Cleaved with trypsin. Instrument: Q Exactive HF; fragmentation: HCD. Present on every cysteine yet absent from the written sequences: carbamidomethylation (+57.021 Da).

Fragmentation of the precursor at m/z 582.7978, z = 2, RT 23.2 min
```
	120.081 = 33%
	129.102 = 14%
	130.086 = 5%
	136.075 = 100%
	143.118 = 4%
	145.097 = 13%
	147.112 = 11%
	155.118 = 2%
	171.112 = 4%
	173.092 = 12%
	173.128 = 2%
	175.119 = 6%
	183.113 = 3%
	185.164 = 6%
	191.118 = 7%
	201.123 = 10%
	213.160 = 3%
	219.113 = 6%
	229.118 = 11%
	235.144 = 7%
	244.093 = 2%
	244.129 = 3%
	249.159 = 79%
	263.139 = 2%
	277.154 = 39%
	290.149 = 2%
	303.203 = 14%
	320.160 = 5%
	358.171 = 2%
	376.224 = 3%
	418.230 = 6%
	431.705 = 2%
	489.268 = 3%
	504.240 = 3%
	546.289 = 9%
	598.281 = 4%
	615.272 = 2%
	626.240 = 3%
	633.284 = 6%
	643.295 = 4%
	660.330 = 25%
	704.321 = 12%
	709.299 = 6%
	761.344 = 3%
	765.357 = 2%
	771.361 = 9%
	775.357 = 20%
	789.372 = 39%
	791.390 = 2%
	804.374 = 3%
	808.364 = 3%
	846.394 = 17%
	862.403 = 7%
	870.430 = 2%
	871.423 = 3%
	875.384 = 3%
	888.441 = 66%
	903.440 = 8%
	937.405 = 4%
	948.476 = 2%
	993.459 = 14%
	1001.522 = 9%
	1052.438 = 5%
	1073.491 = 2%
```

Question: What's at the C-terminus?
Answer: It is lysine (K).

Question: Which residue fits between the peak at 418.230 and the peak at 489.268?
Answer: Subtraction gives 71.038, which matches the residue mass of alanine (A) (71.037).

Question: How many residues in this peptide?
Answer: 11 residues in total.

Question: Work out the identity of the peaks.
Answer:
  147.112 y1 +K
  303.203 y3 +GV
  418.230 y4 +D
  489.268 y5 +A
  546.289 y6 +G
  660.330 y7 +N
  789.372 y8 +E
  888.441 y9 +V
  1001.522 y10 +L
  277.154 b2 +YL
  376.224 b3 +V
  129.102 y1-H2O
  130.086 y1-NH3
  771.361 y8-H2O
  870.430 y9-H2O
  871.423 y9-NH3
  249.159 a2
  185.164 int(LV-CO)
  201.123 int(VE-CO)
  213.160 int(LV)
  229.118 int(VE)
  244.093 int(EN)
  136.075 immonium Y

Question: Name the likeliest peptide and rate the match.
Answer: YLVENGADGVK
Certainty: confident, 99%